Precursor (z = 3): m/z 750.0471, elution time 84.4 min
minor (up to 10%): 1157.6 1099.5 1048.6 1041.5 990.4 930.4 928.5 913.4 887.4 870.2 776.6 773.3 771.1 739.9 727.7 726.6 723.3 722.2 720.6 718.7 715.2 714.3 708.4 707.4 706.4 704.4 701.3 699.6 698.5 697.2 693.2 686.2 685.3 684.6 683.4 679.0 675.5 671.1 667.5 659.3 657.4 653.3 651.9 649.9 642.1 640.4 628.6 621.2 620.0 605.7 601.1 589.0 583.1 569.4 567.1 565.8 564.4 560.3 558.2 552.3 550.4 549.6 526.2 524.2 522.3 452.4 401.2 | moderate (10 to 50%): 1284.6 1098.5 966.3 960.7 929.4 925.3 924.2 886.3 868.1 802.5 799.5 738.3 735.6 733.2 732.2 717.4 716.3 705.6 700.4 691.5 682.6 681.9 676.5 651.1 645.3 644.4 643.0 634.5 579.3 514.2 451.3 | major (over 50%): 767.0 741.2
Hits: {"DSDPVMAGIGEEIAHFQK[+304.2071]": "confident"}
Monoisotopic mass: 2247.1166 Da
Mass error: +1.3 ppm
Explained intensity: 32%
Bond coverage: 9 of 17
Protein's organism: Homo sapiens
Observed mass: 2247.119 Da
Peak assignments: 451.3: y1; 452.4: y1 isotope; 514.2: b5; 579.3: y2; 644.4: y15 3+; 681.9: y9 2+; 693.2: b14 2+; 716.3: b7; 738.3: y10 2+; 767.0: y11 2+; 773.3: b8; 802.5: y12 2+; 868.1: y13 2+; 886.3: b9; 887.4: b9 isotope; 966.3: y15 2+

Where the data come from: Organism: Homo sapiens. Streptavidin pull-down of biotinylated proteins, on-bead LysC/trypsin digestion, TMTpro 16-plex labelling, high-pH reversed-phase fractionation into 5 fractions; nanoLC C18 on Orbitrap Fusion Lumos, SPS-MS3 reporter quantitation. Recorded for this sample: strain: neuroblastoma cell line expressing inducible ALK-BirA*; material: cells; extract: streptavidin pull-down of biotinylated proteins. Digest: trypsin. Instrument = Orbitrap Fusion Lumos; fragmentation = CID. Fragment masses are of low resolution, good to about 0.5 m/z.